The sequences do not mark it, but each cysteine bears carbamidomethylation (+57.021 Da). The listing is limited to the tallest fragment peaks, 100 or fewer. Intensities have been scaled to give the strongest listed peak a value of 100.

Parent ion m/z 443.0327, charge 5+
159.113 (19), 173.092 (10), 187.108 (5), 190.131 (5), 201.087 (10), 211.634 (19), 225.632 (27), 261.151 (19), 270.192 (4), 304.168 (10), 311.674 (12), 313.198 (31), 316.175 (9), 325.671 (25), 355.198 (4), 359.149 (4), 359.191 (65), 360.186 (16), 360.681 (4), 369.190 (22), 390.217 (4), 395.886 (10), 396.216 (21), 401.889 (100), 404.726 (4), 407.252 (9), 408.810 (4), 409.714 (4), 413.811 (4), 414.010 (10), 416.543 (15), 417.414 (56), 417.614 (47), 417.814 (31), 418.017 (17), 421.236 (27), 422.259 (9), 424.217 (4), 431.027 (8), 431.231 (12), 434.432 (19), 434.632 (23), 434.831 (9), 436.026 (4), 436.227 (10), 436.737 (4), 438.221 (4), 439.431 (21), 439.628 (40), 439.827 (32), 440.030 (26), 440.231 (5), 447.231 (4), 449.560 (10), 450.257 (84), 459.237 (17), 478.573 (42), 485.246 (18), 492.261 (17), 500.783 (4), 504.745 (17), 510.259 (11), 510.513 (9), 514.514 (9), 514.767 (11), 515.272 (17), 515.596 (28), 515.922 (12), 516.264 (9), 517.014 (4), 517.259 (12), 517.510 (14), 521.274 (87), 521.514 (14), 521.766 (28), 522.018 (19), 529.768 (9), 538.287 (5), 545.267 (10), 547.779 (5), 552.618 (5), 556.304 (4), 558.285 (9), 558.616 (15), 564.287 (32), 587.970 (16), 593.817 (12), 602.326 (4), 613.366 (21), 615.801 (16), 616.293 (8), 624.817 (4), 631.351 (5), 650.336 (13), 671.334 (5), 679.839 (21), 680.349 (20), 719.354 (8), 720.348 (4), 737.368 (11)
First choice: (carb)-LRHAESVGDGERVSRSREK
Confidence: 0.90
Other contenders: none
Mods: carbamylation on the N-terminus; Molecular formula: C88H151N35O32; Monoisotopic mass: 2210.1264 Da; Mass error: +0.3 ppm; Intensity explained: 46%; Source protein: Alpha-2-macroglobulin receptor-associated protein (LRPAP1, P30533); Residues: 305-323; Measured neutral mass: 2210.127 Da
Ions assigned:
internal SV-CO: 159.113
internal AE-CO: 173.092
internal SV: 187.108
internal AE: 201.087
b3(2+): 225.632
b4(2+): 261.151
b2: 313.198
b5(2+): 325.671
b6-H2O(2+): 360.186
b6(2+): 369.190
y10(3+): 401.889
b7-H2O(2+): 409.714
a3: 422.259
precursor-H2O(5+): 439.431
precursor-NH3(5+): 439.628
precursor-NH3(5+) isotope: 439.827
precursor-NH3(5+) 2nd isotope: 440.030
y11(3+): 440.231
b8(2+): 447.231
b3: 450.257
y12(3+): 459.237
y13(3+): 492.261
y8-NH3(2+): 500.783
b9(2+): 504.745
y14(3+): 521.274
y15(3+): 564.287
y16(3+): 587.970
y10-NH3(2+): 593.817
y10(2+): 602.326
b5: 650.336
y12-NH3(2+): 679.839
b6-H2O: 719.354
b6-NH3: 720.348
b6: 737.368

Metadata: Species of origin: Homo sapiens. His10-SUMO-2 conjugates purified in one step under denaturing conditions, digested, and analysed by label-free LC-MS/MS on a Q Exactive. Conditions of this sample: strain: U2OS; treatment: hydroxyurea; time: 24 h; extract: His10-SUMO-2 conjugate purification (denaturing). Enzyme: trypsin. MS/MS fragmentation: HCD.